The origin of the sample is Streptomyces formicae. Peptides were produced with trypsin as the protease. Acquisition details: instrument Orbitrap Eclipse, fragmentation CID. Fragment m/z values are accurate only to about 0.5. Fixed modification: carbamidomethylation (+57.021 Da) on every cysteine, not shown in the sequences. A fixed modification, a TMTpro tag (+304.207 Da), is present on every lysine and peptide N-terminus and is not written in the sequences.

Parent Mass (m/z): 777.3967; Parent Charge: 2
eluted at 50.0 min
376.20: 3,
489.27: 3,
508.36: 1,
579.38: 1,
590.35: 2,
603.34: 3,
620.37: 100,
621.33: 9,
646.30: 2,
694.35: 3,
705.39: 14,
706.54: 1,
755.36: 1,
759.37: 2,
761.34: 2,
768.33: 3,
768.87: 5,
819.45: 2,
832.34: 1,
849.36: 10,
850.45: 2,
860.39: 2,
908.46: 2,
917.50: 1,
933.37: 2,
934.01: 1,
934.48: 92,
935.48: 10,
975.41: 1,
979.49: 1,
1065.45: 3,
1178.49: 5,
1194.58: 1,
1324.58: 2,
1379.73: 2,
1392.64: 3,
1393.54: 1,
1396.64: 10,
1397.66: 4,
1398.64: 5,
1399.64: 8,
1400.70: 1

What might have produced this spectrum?
ALTDNDPYNAR [confident]

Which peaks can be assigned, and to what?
{"620.37": "y5+", "934.48": "b6+", "705.39": "b4+", "849.36": "y7+", "935.48": "b6+ isotope", "621.33": "y5+ isotope", "1178.49": "y10+", "1065.45": "y9+", "376.20": "b1+", "768.33": "precursor-H2O++", "489.27": "b2+", "603.34": "y5-NH3+", "850.45": "y7+ isotope", "819.45": "b5+", "1194.58": "b8+", "706.54": "b4+ isotope"}